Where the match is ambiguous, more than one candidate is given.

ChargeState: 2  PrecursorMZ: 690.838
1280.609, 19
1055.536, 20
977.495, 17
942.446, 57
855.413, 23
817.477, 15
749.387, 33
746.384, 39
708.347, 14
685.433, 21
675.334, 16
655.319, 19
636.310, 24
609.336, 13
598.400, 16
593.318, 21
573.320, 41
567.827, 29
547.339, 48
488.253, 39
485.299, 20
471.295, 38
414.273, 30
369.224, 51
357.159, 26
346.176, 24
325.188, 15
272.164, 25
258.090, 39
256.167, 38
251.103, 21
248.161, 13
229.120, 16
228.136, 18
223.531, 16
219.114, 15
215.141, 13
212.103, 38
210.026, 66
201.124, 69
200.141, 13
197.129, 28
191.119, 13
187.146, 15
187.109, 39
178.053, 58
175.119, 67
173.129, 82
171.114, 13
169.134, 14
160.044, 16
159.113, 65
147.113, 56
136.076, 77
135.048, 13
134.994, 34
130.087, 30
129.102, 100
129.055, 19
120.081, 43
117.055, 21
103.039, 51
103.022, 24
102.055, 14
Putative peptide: NPNLSFDSHPPR [firm, 99%]
Modified residues: none | Theoretical neutral mass: 1379.6582 Da | Intensity explained: 17% | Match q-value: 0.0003 | Protein's organism: Saccharomyces cerevisiae | Neutral mass: 1379.661 Da | Residues whose order the peaks leave open: N1-P2, S8-H9
Peak assignments:
m/z 120.081: F immonium
m/z 175.119: y(1)
m/z 212.103: b(2)
m/z 369.224: y(3)
m/z 593.318: y(5)
m/z 655.319: b(6)-H2O
m/z 708.347: y(6)
m/z 855.413: y(7)
m/z 942.446: y(8)
m/z 1055.536: y(9)

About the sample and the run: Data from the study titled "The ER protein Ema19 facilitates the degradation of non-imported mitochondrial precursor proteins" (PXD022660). Species in the dataset: Chlamydomonas reinhardtii and Saccharomyces cerevisiae. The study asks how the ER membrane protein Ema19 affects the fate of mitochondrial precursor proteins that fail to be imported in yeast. Experimental condition: material: cell lysate; medium: full medium with 2% glucose; extract: GFP-Trap co-immunoprecipitation, on-bead tryptic digest. Digestion protease: trypsin. The instrument used was Q Exactive HF. Processing: isotope clusters collapsed and converted to charge 1; other peaks left as measured.